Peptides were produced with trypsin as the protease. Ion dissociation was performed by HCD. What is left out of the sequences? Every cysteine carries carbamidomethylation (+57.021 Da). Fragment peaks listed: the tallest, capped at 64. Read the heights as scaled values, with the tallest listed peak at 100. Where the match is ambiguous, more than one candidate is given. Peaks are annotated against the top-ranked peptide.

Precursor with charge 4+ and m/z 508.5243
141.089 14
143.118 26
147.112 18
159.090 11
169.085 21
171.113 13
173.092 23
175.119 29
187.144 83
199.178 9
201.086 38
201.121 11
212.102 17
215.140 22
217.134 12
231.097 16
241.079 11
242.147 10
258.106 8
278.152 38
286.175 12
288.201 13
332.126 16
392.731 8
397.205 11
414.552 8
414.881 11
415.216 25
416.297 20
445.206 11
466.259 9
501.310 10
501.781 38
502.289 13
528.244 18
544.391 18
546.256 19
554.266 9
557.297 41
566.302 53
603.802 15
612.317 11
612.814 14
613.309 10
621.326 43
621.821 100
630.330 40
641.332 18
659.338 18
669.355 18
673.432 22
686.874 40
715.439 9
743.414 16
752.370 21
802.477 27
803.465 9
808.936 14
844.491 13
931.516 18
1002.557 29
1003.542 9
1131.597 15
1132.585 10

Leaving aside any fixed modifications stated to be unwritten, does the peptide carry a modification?
None to report.

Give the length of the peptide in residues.
Peptide length = 17 residues.

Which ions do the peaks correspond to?
175.119: y1 | 288.201: y2 | 416.297: y3 | 544.391: y4 | 673.432: y5 | 802.477: y6 | 931.516: y7 | 466.259: y7++ | 1002.557: y8 | 501.781: y8++ | 1131.597: y9 | 566.302: y9++ | 630.330: y10++ | 686.874: y11++ | 743.414: y12++ | 808.936: y13++ | 215.140: b2 | 286.175: b3 | 415.216: b4 | 546.256: b5 | 659.338: b6 | 392.731: y6-H2O++ | 557.297: y9-H2O++ | 621.326: y10-H2O++ | 621.821: y10-NH3++ | 397.205: b4-H2O | 528.244: b5-H2O | 641.332: b6-H2O | 187.144: a2 | 173.092: AE-CO internal | 201.086: AE internal | 242.147: LQ internal | 258.106: QE internal | 332.126: AEM internal

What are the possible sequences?
TLAEMLLQEAEEEKKIR, confident, 99%

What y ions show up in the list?
y1, y2, y3, y4, y5, y6, y7, y8, y9, y10, y11, y12 and y13.

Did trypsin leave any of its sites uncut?
Yes, 2: after K14 and K15.

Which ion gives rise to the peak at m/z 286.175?
Identity of m/z 286.175: b3 - the first 3 residues (TLA), charge 1+.

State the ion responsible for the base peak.
m/z 621.821 represents y10-NH3++, namely the last 10 residues (QEAEEEKKIR), charge 2+ after loss of ammonia.